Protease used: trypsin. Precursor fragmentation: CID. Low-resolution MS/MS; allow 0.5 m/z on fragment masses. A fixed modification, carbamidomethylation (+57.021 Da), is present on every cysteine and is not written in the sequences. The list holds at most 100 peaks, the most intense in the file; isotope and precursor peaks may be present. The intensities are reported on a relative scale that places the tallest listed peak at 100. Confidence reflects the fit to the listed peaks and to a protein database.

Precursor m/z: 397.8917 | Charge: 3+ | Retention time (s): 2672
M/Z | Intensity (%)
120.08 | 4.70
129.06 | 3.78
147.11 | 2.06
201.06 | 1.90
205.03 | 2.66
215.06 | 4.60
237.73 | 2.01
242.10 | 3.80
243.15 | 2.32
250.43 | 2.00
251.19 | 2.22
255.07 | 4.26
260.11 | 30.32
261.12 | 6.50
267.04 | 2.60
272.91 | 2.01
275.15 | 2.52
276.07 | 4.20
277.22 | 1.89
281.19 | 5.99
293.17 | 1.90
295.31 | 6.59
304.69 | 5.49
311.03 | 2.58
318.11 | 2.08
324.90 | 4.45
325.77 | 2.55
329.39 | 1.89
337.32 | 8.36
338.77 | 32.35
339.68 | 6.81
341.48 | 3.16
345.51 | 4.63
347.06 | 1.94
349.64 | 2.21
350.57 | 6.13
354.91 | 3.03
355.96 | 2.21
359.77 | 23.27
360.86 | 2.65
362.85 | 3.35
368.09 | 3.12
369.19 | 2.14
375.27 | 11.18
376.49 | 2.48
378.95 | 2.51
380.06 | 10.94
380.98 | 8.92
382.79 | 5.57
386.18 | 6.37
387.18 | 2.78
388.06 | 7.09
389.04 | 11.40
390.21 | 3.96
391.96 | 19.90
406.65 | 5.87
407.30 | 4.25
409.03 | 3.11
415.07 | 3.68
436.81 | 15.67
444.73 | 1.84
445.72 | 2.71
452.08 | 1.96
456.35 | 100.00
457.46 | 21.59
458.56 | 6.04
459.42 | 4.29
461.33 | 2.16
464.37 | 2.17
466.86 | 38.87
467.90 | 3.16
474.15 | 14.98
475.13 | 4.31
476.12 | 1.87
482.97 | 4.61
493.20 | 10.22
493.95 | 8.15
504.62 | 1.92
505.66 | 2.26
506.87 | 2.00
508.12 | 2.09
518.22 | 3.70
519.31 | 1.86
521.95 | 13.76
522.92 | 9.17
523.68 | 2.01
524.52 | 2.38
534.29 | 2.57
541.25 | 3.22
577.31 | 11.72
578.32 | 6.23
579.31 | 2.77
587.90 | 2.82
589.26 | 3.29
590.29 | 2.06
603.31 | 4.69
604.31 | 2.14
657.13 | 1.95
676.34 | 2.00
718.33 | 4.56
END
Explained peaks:
mz,ion
147.11,y1
260.11,y2
276.07,b2
359.77,b6++
375.27,y3
389.04,b3
390.21,b3 M+1
391.96,precursor-H2O+++
466.86,b8++
474.15,y4
475.13,y4 M+1
518.22,b4
589.26,b5
603.31,y5
604.31,y5 M+1
718.33,b6
Leading candidate: FKLEAEVDIK (very high, 99%)
Molecular formula: C55H90N12O17; Monoisotopic mass: 1190.6547 Da; Precursor mass error: -1.2 ppm; Bonds covered: 8 of 9; Neutral mass: 1190.653 Da